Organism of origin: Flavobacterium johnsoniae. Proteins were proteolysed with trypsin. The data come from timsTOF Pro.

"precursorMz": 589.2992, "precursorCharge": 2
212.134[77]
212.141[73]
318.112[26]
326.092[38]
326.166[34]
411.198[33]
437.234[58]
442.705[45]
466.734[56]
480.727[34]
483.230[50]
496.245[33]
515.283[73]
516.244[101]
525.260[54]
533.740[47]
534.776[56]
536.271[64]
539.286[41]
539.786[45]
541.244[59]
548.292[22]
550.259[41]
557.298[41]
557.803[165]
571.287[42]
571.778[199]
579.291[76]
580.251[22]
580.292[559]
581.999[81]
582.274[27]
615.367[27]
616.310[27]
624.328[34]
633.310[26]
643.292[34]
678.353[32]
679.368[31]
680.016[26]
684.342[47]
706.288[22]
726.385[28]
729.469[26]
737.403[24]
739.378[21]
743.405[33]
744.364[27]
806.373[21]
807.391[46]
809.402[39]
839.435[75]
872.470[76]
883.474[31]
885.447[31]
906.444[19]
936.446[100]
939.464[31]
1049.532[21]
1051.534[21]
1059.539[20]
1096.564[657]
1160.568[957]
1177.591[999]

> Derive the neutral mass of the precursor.
It comes to 1176.584 Da, via (m/z − 1.00728) × 2.

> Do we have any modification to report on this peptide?
Yes. Mods: oxidation on M8.

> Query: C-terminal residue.
That is lysine (K).

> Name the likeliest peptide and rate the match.
QLEEVREM[Oxidation]K, probability 0.99

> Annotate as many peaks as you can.
1177.591 precursor
580.292 precursor-H2O^2+
516.244 b8^2+
936.446 y7
579.291 y4
525.260 y8^2+
807.391 y6
557.298 precursor-CH4SO^2+
743.405 y6-CH4SO
678.353 y5
582.274 b5-NH3
737.403 b6-H2O
1049.532 y8